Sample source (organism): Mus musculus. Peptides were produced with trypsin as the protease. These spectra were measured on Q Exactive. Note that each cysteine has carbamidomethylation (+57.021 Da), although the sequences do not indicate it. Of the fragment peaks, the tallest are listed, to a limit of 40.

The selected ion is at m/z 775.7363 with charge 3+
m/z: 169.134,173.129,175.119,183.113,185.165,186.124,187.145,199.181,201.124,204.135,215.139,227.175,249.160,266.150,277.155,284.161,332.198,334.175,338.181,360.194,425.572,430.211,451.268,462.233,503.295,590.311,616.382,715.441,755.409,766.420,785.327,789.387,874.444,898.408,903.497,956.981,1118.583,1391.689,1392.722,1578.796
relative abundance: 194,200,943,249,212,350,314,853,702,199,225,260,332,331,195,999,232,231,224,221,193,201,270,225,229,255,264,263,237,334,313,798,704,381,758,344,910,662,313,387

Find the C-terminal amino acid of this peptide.
Arginine, R.

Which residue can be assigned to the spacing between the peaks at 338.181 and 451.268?
They sit 113.087 apart, and that matches leucine or isoleucine (L/I) (residue mass 113.084).

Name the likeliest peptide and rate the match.
- LSTLYGLWCLSQHMALLYR	secure, 99%

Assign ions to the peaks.
175.12 -> y1, 338.18 -> y2, 451.27 -> y3, 766.42 -> y6, 903.50 -> y7, 1118.58 -> y9, 1391.69 -> y11, 789.39 -> y12²⁺, 874.44 -> y14²⁺, 201.12 -> b2, 183.11 -> b2-H2O, 284.16 -> b3-H2O, 173.13 -> a2, 187.15 -> int(TL-CO), 199.18 -> int(LL-CO), 215.14 -> int(TL), 227.18 -> int(LL), 249.16 -> int(LY-CO), 277.16 -> int(LY), 334.18 -> int(LYG)